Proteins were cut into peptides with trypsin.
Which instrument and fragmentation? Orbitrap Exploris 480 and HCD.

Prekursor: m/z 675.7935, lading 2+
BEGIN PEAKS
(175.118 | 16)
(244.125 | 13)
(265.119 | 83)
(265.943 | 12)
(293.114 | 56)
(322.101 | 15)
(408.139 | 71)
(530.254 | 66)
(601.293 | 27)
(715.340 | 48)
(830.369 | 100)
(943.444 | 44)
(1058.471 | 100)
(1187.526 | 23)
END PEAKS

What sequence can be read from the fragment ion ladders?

From precursor m/z 675.7935 and charge 2+, the neutral mass comes to 1349.572 Da.

We read the y series from the C-terminus, starting from water plus a proton (19.018):
y1 175.118: +156.100 = R
y ion 530.254: +355.136 = a gap, left open
y ion 601.293: +71.039 = A
y ion 715.340: +114.047 = N
y ion 830.369: +115.029 = D
y ion 943.444: +113.075 = L/I
y ion 1058.471: +115.027 = D
y ion 1187.526: +129.055 = E
From the end of the y ladder to the whole peptide (MH+): 163.05 = Y

Beginning at a proton (1.007), read the b ions from the N-terminus:
b2 293.114: +292.107 = a gap that could be E + Y
b3 408.139: +115.025 = D

Together the steps give YEDLDNA<355.136>R, with each open stretch written as its mass. Each L may be isoleucine.

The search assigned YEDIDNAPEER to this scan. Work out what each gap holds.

355.136 = PEE (calculated 355.138)
Whole peptide: calculated 1349.574 Da, measured 1349.572.

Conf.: confident, 99%
Explained peaks: 175.12 -> y(1) +R; 530.25 -> y(4) +PEE; 601.29 -> y(5) +A; 715.34 -> y(6) +N; 830.37 -> y(7) +D; 943.44 -> y(8) +I; 1058.47 -> y(9) +D; 1187.53 -> y(10) +E; 293.11 -> b(2) +YE; 408.14 -> b(3) +D; 265.12 -> a(2)